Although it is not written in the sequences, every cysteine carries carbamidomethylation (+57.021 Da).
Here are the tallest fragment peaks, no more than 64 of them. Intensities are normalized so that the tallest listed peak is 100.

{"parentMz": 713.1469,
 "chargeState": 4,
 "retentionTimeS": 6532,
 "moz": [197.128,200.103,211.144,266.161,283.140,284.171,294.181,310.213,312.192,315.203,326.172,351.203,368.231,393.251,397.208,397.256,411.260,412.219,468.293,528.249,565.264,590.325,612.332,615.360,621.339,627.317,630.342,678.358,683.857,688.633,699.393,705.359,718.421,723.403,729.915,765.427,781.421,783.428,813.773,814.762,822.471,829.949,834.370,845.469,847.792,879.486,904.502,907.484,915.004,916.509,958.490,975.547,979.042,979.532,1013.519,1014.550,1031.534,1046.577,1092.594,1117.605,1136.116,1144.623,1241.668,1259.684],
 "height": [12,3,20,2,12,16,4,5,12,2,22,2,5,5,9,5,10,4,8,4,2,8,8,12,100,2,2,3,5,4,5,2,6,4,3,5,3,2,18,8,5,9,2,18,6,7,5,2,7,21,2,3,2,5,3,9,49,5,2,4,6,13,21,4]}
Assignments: 590.33 (y5), 718.42 (y6), 904.50 (y7), 975.55 (y8), 1046.58 (y9), 1117.61 (y10), 1259.68 (y12), 630.34 (y12++), 729.92 (y14++), 765.43 (y15++), 829.95 (y16++), 879.49 (y17++), 915.00 (y18++), 979.04 (y19++), 1014.55 (y20++), 1136.12 (y23++), 781.42 (y24+++), 813.77 (y25+++), 197.13 (b2), 310.21 (b3), 411.26 (b4), 723.40 (b8), 822.47 (b9), 1092.59 (b12), 351.20 (y6-NH3++), 1241.67 (y12-H2O), 621.34 (y12-H2O++), 393.25 (b4-H2O), 200.10 (int. AQ), 211.14 (int. PL), 294.18 (int. PLT-H2O), 312.19 (int. PLT), 412.22 (int. PASGV)
Leading candidate: VPLTPASGVAQAVEAAKAAAAAWKNTSLR - secure, 99%
Mods: none; Formula: C126H209N37O38; Calculated monoisotopic mass: 2848.5559 Da; Precursor mass error: +0.9 ppm; Matched intensity: 55%; Bond coverage: 20 of 28; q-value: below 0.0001; From protein: Methylmalonate-semialdehyde dehydrogenase (mmsA, Q1DG19); Residues: 44-72; Precursor neutral mass: 2848.558 Da

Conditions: The sample was prepared from Myxococcus xanthus DK 1622. Sample conditions: strain: DK1622 derivative. Peptides were generated by digestion with trypsin. Instrument = Q Exactive.